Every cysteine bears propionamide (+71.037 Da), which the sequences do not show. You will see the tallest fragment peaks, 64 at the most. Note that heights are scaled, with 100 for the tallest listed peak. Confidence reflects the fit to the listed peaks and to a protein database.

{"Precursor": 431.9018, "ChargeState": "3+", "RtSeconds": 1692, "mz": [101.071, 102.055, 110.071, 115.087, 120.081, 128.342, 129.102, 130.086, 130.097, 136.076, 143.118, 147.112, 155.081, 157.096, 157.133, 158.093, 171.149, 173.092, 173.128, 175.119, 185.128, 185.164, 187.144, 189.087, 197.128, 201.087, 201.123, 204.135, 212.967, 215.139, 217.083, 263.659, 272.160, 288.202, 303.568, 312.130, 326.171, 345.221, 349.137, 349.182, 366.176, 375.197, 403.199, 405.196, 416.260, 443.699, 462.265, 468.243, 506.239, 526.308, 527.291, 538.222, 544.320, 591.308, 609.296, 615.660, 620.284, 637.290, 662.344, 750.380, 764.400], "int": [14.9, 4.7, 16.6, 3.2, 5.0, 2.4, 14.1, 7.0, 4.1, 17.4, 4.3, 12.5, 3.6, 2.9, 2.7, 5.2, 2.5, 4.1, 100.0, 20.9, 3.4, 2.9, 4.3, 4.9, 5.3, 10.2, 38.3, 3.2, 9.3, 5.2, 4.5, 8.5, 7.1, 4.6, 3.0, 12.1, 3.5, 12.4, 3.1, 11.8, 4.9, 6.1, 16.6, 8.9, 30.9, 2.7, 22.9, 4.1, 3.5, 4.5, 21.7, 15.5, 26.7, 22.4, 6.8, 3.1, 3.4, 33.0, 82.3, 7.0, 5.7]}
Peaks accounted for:
175.119  y(1)
288.202  y(2)
345.221  y(3)
416.260  y(4)
544.320  y(5)
312.130  b(3)
538.222  b(5)
637.290  b(6)
750.380  b(7)
158.093  y(1)-NH3
527.291  y(5)-NH3
609.296  a(6)
326.171  PEV internal
101.071  Q immonium
102.055  E immonium
110.071  H immonium
Peptide: SSHPEVIQAGLR
Match probability: 99%
Next best: none in contention
Modifications: none | Chemical formula: C55H92N18O18 | Error: -0.1 ppm | Protein's organism: Bos taurus | Precursor neutral mass: 1292.684 Da

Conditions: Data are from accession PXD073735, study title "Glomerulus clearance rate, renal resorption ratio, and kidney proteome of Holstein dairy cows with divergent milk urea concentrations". Sample: Bos taurus. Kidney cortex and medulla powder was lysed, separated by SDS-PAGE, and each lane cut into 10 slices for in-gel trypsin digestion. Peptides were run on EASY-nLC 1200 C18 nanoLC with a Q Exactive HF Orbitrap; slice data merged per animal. Sample conditions: strain: German Holstein; material: kidney cortex and medulla; medium: total mixed ration, 15% crude protein. For digestion, trypsin was used. Spectra were acquired on Q Exactive HF.